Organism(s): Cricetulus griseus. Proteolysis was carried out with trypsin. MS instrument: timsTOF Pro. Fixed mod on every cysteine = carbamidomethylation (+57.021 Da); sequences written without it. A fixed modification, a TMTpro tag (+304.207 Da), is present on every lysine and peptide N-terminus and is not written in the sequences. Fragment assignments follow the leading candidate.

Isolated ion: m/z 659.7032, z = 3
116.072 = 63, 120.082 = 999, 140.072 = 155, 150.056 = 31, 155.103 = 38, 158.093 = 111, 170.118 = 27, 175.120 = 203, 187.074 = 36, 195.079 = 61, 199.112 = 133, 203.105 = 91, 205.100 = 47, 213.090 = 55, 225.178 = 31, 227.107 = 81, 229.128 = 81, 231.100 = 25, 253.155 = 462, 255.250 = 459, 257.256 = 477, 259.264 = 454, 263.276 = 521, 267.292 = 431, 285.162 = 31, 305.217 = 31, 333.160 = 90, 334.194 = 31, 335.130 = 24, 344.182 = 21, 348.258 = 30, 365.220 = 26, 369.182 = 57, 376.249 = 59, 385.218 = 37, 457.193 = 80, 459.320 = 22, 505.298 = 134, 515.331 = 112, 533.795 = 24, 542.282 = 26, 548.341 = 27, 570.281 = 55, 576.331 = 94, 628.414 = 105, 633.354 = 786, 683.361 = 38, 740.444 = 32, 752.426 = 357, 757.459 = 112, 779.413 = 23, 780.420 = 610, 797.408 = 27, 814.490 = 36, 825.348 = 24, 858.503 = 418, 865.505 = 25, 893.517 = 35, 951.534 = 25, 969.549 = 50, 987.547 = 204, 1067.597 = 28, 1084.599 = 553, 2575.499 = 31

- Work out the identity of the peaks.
  F immonium 120.082; y1-NH3+ 158.093; y1+ 175.120; tag ion 305.217; int(TEL) 344.182; a1+ 348.258; b1+ 376.249; y3-NH3+ 385.218; int(PETE) 457.193; b2+ 505.298; y4+ 515.331; y9-H2O++ 533.795; a3+ 548.341; int(PETEL) 570.281; b3+ 576.331; y5+ 628.414; b4+ 633.354; int(PETELL) 683.361; a5+ 752.426; y6+ 757.459; b5+ 780.420; y7+ 858.503; y8+ 987.547; y9+ 1084.599

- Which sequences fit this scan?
  AEAGFLPETELLNLR
Confidence in the match: secure, 99%